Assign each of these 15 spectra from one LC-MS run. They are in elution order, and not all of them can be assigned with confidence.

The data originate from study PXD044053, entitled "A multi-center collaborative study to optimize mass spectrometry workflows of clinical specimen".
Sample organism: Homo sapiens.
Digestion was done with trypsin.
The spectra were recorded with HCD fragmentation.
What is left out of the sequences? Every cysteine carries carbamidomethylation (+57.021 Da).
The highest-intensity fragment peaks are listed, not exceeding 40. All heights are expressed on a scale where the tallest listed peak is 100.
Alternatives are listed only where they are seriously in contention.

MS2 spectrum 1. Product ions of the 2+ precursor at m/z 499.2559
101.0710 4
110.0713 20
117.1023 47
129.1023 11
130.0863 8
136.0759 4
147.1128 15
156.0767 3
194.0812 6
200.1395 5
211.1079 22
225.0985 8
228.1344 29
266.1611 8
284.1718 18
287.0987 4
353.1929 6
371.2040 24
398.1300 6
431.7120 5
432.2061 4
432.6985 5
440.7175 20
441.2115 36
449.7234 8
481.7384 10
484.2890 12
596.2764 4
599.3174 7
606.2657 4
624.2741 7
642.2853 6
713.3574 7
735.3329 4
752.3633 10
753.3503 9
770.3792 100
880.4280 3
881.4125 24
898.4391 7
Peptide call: VQGNDISHK
Confidence: very strong
Explained peaks: 101.0710 immonium Q, 110.0713 immonium H, 129.1023 y1-H2O, 130.0863 y1-NH3, 147.1128 y1, 200.1395 a2, 211.1079 b2-NH3, 225.0985 internal SH, 228.1344 b2, 266.1611 y2-H2O, 284.1718 y2, 287.0987 internal GND, 353.1929 y3-H2O, 371.2040 y3, 440.7175 y8-H2O++, 441.2115 y8-NH3++, 449.7234 y8++, 484.2890 y4, 599.3174 y5, 713.3574 y6, 752.3633 y7-H2O, 753.3503 y7-NH3, 770.3792 y7, 880.4280 y8-H2O, 881.4125 y8-NH3, 898.4391 y8

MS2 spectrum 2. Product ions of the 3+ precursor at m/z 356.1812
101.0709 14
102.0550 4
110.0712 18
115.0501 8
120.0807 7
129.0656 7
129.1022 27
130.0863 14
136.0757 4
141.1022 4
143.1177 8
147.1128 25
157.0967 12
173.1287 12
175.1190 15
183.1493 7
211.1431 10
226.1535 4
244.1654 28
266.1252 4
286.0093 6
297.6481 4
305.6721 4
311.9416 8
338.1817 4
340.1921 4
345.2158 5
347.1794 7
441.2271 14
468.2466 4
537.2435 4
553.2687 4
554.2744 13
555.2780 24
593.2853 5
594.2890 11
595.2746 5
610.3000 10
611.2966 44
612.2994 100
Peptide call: GGAGDVHQPTK
Confidence: strong
Explained peaks: 101.0709 immonium Q, 110.0712 immonium H, 115.0501 b2, 129.1022 y1-H2O, 130.0863 y1-NH3, 147.1128 y1, 305.6721 y5++, 345.2158 y3, 441.2271 y8++

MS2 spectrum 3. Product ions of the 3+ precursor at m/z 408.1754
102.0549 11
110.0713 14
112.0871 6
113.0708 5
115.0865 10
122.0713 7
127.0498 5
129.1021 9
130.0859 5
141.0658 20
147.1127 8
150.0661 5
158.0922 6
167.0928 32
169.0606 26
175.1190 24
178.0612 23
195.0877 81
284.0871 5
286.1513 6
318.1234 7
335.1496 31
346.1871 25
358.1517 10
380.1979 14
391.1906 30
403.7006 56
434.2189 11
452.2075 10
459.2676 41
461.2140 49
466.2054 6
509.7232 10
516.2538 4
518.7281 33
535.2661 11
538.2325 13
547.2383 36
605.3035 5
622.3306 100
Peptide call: EGDDDRTVCR
Confidence: very strong
Explained peaks: 102.0549 a1, 112.0871 immonium R-NH3, 158.0922 y1-NH3, 169.0606 b2-H2O, 175.1190 y1, 284.0871 b3-H2O, 318.1234 y2-NH3, 335.1496 y2, 346.1871 y5++, 403.7006 y6++, 434.2189 y3, 452.2075 y7-H2O++, 461.2140 y7++, 509.7232 y8-H2O++, 518.7281 y8++, 535.2661 y4, 538.2325 y9-H2O++, 547.2383 y9++

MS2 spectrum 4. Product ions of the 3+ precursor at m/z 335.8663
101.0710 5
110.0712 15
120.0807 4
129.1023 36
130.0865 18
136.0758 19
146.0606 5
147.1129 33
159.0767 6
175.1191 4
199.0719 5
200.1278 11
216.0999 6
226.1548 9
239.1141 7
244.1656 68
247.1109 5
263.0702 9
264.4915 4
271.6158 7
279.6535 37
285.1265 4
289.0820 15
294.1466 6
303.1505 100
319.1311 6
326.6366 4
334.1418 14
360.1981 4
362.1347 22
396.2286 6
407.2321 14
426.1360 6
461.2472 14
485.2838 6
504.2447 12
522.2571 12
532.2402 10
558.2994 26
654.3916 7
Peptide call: LTHGVLHTK
Confidence: strong
Explained peaks: 110.0712 immonium H, 129.1023 y1-H2O, 130.0865 y1-NH3, 147.1129 y1, 264.4915 y7+++, 396.2286 y7++, 654.3916 y6

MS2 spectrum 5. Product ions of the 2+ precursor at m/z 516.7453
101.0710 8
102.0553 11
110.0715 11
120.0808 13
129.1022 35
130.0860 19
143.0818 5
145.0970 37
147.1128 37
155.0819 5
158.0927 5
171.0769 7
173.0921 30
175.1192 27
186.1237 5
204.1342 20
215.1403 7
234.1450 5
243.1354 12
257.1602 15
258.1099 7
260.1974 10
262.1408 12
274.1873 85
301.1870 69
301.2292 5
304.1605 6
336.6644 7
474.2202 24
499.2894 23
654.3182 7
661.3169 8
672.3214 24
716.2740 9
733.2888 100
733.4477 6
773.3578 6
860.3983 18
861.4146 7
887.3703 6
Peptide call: TASTPTPDDK
Confidence: very strong
Explained peaks: 129.1022 y1-H2O, 130.0860 y1-NH3, 145.0970 a2, 147.1128 y1, 155.0819 b2-H2O, 173.0921 b2, 262.1408 y2, 336.6644 y6++, 474.2202 y4, 672.3214 y6, 860.3983 y8

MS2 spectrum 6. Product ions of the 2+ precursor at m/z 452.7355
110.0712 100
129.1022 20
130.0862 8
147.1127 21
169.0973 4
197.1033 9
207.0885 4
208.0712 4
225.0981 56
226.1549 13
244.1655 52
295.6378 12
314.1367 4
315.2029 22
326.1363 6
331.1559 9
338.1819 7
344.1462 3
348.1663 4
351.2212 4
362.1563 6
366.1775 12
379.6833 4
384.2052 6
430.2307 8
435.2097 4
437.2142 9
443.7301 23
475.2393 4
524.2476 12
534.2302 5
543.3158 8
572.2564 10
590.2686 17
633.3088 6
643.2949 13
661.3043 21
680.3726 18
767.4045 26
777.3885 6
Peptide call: HSADLHPK
Confidence: moderate
Explained peaks: 110.0712 immonium H, 129.1022 y1-H2O, 130.0862 y1-NH3, 147.1127 y1, 197.1033 a2, 207.0885 b2-H2O, 225.0981 b2, 226.1549 y2-H2O, 244.1655 y2, 331.1559 b6++, 366.1775 internal DLH, 379.6833 b7++, 384.2052 y7++, 437.2142 internal ADLH, 443.7301 parent-H2O++, 524.2476 b5, 633.3088 a6, 643.2949 b6-H2O, 661.3043 b6, 680.3726 y6, 767.4045 y7

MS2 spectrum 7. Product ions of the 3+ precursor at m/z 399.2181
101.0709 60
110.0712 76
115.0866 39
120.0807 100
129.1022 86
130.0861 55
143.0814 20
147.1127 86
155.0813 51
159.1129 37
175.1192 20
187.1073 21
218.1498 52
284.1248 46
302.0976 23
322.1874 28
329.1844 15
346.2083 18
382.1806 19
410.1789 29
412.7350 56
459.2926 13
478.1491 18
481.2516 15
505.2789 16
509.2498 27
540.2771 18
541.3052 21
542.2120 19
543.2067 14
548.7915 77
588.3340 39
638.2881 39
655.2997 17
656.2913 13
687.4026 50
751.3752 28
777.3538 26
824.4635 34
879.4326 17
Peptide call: VSGQHVEIQAK
Confidence: very strong
Explained peaks: 101.0709 immonium Q, 110.0712 immonium H, 129.1022 y1-H2O, 130.0861 y1-NH3, 147.1127 y1, 159.1129 a2, 187.1073 b2, 218.1498 y2, 329.1844 y3-NH3, 346.2083 y3, 410.1789 internal SGQH, 412.7350 y7++, 459.2926 y4, 481.2516 a5, 505.2789 y9++, 509.2498 b5, 540.2771 y10-NH3++, 548.7915 y10++, 588.3340 y5, 687.4026 y6, 824.4635 y7

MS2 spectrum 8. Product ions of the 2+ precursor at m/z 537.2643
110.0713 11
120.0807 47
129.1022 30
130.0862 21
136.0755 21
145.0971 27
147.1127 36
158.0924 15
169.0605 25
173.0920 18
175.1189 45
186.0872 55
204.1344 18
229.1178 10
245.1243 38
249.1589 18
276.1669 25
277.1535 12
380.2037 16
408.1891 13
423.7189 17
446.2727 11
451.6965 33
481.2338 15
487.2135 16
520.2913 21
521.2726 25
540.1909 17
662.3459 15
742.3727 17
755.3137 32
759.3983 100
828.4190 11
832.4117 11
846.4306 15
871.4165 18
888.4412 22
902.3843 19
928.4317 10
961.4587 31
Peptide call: GQEPSETLGR
Confidence: very strong
Explained peaks: 158.0924 a2, 169.0605 b2-NH3, 175.1189 y1, 186.0872 b2, 380.2037 y7++, 446.2727 y4, 662.3459 y6, 742.3727 y7-NH3, 759.3983 y7, 871.4165 y8-NH3, 888.4412 y8

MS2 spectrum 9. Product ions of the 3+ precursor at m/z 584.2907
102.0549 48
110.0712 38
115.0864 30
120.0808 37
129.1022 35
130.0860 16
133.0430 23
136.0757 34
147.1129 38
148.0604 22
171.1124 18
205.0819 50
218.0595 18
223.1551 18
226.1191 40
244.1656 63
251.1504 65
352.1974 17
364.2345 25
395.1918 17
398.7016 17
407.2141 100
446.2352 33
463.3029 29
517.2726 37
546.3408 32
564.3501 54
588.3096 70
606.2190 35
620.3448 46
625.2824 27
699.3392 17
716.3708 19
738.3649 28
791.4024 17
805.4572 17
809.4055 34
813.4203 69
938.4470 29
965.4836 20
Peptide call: TPPAEELAEPQAAGGGQK
Confidence: very strong
Explained peaks: 102.0549 immonium E, 129.1022 y1-H2O, 130.0860 y1-NH3, 147.1129 y1, 171.1124 a2, 226.1191 internal PQ, 395.1918 internal PPAE, 398.7016 y9-NH3++, 407.2141 y9++, 446.2352 y5, 517.2726 y6, 588.3096 y7, 625.2824 b6, 699.3392 y8-NH3, 716.3708 y8, 738.3649 b7, 809.4055 b8, 813.4203 y9, 938.4470 b9

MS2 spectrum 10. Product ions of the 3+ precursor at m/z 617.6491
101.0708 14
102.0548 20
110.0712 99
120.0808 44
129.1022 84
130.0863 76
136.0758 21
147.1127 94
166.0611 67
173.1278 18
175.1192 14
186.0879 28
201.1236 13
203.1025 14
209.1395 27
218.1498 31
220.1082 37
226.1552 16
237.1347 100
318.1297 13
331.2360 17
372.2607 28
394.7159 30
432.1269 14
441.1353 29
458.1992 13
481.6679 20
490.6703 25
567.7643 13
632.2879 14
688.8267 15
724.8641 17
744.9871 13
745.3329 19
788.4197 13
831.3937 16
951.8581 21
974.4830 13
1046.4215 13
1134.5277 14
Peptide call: ANTVQEATFQM[Oxidation]ELPKK
Confidence: weak
Explained peaks: 101.0708 immonium Q, 102.0548 immonium E, 120.0808 immonium F, 129.1022 y1-H2O, 130.0863 y1-NH3, 147.1127 y1, 186.0879 b2, 372.2607 y3, 724.8641 y12-NH3++

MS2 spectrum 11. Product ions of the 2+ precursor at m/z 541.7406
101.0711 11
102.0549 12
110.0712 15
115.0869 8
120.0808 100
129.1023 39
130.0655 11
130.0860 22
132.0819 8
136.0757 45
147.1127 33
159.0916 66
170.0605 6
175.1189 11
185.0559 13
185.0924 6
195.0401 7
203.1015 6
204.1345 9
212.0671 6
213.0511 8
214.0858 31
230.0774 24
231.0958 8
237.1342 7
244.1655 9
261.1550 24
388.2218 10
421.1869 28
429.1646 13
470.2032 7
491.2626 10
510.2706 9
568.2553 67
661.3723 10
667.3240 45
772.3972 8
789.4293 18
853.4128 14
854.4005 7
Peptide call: DNWVFCGGK
Confidence: very strong
Explained peaks: 120.0808 immonium F, 129.1023 y1-H2O, 130.0860 y1-NH3, 147.1127 y1, 159.0916 immonium W, 204.1345 y2, 212.0671 b2-H2O, 213.0511 b2-NH3, 230.0774 b2, 261.1550 y3, 421.1869 y4, 568.2553 y5, 667.3240 y6

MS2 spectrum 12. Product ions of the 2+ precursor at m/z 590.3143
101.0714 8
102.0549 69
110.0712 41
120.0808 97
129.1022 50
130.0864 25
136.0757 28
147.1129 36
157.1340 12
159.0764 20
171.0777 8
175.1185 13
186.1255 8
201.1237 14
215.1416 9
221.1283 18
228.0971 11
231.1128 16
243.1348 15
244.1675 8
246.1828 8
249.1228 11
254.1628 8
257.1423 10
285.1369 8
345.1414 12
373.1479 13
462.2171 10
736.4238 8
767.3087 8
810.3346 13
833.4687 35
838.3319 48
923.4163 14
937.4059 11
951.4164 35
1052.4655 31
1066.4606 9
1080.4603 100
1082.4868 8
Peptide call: TGSTPYWIVR
Confidence: strong
Explained peaks: 136.0757 immonium Y, 159.0764 b2, 175.1185 y1, 228.0971 b3-H2O, 736.4238 y5, 833.4687 y6

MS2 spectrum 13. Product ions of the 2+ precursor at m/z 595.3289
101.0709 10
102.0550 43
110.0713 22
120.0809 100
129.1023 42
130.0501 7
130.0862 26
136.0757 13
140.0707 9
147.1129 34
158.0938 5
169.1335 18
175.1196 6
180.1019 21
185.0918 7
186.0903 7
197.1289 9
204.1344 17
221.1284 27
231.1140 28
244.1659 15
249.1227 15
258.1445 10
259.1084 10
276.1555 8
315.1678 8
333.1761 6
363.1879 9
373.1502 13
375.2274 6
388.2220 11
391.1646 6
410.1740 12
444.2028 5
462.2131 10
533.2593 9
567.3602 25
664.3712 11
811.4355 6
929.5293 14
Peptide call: IM[Oxidation]ELQDILAK
Confidence: weak
Explained peaks: 101.0709 immonium Q, 102.0550 immonium E, 129.1023 y1-H2O, 130.0862 y1-NH3, 147.1129 y1, 197.1289 b2-CH4SO, 929.5293 y8

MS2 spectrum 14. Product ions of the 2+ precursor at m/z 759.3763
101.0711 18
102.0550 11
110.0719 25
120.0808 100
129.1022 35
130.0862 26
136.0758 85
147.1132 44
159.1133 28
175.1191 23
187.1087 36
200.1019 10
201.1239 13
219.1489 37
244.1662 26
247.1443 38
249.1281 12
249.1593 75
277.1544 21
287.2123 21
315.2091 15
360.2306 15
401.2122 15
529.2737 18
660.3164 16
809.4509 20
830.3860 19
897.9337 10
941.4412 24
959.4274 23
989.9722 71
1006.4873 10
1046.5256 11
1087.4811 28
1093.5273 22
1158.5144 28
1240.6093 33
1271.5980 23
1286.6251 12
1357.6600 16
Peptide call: FVLAQEWDQPER
Confidence: very strong
Explained peaks: 101.0711 immonium Q, 102.0550 immonium E, 120.0808 immonium F, 175.1191 y1, 219.1489 a2, 247.1443 b2, 360.2306 b3, 401.2122 y3, 529.2737 y4, 830.3860 y6, 959.4274 y7, 1087.4811 y8, 1158.5144 y9, 1271.5980 y10

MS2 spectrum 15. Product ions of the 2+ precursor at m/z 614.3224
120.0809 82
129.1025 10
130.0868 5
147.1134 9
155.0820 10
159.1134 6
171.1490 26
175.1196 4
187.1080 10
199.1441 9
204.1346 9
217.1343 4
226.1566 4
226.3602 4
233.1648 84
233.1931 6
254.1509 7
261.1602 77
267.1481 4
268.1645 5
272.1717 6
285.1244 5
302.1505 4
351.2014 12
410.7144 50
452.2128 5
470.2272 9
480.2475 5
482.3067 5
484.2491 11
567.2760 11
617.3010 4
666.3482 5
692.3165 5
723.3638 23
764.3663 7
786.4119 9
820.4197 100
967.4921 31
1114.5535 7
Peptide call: IFFPGVSEFGK
Confidence: very strong
Explained peaks: 120.0809 immonium F, 129.1025 y1-H2O, 130.0868 y1-NH3, 147.1134 y1, 155.0820 internal PG, 187.1080 y2-NH3, 204.1346 y2, 233.1648 a2, 254.1509 internal PGV, 261.1602 b2, 302.1505 internal FPG, 351.2014 y3, 410.7144 y8++, 470.2272 internal PGVSE, 480.2475 y4, 484.2491 y9++, 567.2760 y5, 666.3482 y6, 723.3638 y7, 820.4197 y8, 967.4921 y9, 1114.5535 y10